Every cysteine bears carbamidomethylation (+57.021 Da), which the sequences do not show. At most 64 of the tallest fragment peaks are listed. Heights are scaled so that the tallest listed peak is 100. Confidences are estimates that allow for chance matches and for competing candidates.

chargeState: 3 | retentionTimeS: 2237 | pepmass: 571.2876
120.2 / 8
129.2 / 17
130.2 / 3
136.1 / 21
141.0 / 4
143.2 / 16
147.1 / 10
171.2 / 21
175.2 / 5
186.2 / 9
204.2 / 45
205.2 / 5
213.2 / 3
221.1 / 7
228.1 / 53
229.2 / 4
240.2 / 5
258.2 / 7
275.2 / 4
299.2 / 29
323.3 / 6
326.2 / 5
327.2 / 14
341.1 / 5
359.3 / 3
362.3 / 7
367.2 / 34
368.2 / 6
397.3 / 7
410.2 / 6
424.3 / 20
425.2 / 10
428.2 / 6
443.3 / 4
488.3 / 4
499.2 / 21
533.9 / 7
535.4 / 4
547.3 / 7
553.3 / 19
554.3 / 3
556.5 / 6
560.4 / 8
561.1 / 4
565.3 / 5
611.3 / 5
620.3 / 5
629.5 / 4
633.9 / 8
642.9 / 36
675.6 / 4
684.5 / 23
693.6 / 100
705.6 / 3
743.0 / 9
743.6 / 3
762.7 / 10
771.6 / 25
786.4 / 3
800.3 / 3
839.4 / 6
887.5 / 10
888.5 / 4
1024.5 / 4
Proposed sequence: [+26.0157]-SGGVTFAARPQDHSQK
Probability correct: 85%
Mods: an acetaldehyde adduct on the N-terminus | Precursor error: -1.6 ppm | Explained intensity: 54% | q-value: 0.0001 | Precursor neutral mass: 1710.841 Da
What each peak is:
| m/z | ion |
|---|---|
| 120.2 | imm. F |
| 143.2 | a2 |
| 147.1 | y1 |
| 171.2 | b2 |
| 228.1 | b3 |
| 258.2 | y2-17 |
| 275.2 | y2 |
| 299.2 | a4 |
| 327.2 | b4 |
| 359.3 | b8^2 |
| 362.3 | y3 |
| 410.2 | b5-18 |
| 428.2 | b5 |
| 499.2 | y4 |
| 547.3 | a6 |
| 642.9 | y11^2 |
| 684.5 | y12-18^2 |
| 693.6 | y12^2 |
| 743.0 | y13^2 |
| 771.6 | y14^2 |
| 839.4 | y7 |

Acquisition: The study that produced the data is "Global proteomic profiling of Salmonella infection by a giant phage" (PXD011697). Organism: Salmonella phage SPN3US. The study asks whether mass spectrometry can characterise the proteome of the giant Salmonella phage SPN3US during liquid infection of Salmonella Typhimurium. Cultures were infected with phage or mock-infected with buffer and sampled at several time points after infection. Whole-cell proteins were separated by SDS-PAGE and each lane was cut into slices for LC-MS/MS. Sample conditions: material: cells; medium: M9CA medium with glucose. The proteins had been digested by trypsin. Acquired on Orbitrap Fusion Lumos. MS2 resolution: low (0.5 m/z tolerance).